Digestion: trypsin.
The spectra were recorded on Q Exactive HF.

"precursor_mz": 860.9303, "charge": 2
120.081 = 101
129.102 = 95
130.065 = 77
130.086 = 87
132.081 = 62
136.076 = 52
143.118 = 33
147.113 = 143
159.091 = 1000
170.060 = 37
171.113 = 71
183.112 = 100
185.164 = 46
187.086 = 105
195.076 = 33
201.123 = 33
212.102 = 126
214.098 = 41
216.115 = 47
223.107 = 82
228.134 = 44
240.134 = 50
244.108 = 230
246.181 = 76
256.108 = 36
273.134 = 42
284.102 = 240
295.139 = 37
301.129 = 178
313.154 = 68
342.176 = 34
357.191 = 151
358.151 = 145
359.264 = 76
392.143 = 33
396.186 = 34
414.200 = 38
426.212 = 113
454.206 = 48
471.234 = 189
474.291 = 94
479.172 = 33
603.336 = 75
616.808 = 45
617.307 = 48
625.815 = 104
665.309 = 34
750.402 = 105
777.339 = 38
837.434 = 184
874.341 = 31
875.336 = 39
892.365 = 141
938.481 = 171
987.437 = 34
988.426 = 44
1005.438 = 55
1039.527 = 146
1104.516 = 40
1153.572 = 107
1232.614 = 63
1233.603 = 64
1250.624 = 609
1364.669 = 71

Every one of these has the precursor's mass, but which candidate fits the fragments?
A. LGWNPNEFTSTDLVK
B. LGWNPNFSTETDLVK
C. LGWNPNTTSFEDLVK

LGWNPNTTSFEDLVK, listed as C. Count the b and y ions that match: 12 for A, 12 for B and 16 for C.

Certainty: very strong
Labelled peaks: 147.11 is y1; 246.18 is y2; 359.26 is y3; 474.29 is y4; 603.34 is y5; 750.40 is y6; 837.43 is y7; 938.48 is y8; 1039.53 is y9; 1153.57 is y10; 1250.62 is y11; 625.82 is y11++; 1364.67 is y12; 171.11 is b2; 357.19 is b3; 471.23 is b4; 129.10 is y1-H2O; 130.09 is y1-NH3; 1232.61 is y11-H2O; 1233.60 is y11-NH3; 616.81 is y11-H2O++; 617.31 is y11-NH3++; 454.21 is b4-NH3; 665.31 is b6-NH3; 143.12 is a2; 212.10 is NP internal; 244.11 is GW internal; 273.13 is WN-CO internal; 301.13 is WN internal; 358.15 is GWN internal; 392.14 is FED internal; 414.20 is PNTT internal; 120.08 is imm F; 159.09 is imm W